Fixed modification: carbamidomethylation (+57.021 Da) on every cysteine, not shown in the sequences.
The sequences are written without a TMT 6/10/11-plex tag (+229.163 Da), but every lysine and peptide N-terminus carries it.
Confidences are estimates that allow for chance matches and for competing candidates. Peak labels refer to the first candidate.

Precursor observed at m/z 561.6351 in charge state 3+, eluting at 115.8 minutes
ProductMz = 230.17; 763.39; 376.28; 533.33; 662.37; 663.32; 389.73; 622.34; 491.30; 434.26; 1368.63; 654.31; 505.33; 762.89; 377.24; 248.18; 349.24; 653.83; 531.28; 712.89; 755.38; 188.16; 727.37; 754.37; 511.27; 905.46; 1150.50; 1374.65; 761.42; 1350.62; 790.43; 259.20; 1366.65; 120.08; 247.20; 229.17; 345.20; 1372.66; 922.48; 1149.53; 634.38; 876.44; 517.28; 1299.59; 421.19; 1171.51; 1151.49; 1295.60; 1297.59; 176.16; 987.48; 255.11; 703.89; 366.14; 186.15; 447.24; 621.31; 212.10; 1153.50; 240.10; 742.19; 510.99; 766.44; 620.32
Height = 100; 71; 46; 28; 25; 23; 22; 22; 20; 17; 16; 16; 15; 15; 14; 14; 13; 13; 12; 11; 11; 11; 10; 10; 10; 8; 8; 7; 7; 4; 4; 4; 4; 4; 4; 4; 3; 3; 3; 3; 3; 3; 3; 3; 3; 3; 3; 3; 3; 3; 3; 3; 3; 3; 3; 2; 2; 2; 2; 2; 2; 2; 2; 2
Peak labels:
376.28 y1
491.30 y2
622.34 y3
389.73 y4^2
447.24 y5^2
511.27 y6^2
653.83 y9^2
377.24 b1
434.26 b2
533.33 b3
662.37 b4
790.43 b5
905.46 b6
531.28 b7^2
654.31 b9^2
761.42 y4-NH3
876.44 y5-NH3
349.24 a1
505.33 a3
634.38 a4
120.08 imm(F)
230.17 whole tag
Hits:
#1 FGVEQDRMDK | 0.99
Chemical formula: C67[13C]8H121N17[15N]2O22S; Calculated monoisotopic mass: 1681.8863 Da; Intensity explained: 58%; Organism: Homo sapiens; Residues the ladder does not order: none

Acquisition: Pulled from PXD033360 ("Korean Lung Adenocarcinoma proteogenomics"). Origin (species): Homo sapiens. Sample details: material: lung tissue; clinical group: never-smoker lung adenocarcinoma without EGFR or ALK alteration; extract: tryptic peptides, high-pH reversed-phase fraction, global proteome; fraction: 16. The protein sample was treated with trypsin for digestion. Setup: Q Exactive, HCD.